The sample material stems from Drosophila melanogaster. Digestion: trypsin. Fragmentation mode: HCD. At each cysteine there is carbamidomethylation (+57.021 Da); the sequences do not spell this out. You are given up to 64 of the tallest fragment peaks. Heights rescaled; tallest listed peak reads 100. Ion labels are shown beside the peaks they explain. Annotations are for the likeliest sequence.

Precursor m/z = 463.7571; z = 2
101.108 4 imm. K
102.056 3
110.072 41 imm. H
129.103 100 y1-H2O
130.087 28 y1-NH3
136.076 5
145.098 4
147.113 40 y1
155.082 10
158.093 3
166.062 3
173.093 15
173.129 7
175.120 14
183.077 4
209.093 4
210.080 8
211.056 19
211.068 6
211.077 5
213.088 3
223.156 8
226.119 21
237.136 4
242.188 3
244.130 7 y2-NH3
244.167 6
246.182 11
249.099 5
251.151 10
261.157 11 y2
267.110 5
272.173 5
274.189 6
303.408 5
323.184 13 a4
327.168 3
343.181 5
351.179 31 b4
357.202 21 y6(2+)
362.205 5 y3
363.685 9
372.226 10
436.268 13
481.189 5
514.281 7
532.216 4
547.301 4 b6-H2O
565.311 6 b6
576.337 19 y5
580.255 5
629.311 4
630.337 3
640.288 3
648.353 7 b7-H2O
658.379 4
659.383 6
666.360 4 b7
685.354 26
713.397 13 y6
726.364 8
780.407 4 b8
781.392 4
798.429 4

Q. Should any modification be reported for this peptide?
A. None to report.

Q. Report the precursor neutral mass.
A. It is 925.500 Da, since (m/z − 1.00728) × 2 gives that value.

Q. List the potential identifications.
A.
#1 GGVHITTNK	confident, 98%

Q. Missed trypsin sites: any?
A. Missed cleavages: none.

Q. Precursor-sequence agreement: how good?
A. Compared with the calculated m/z (463.7563), the error amounts to +1.6 ppm.

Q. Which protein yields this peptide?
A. Succinate--CoA ligase [GDP-forming] subunit beta, mitochondrial (ScsbetaG, Q9V470), residues 87 to 95.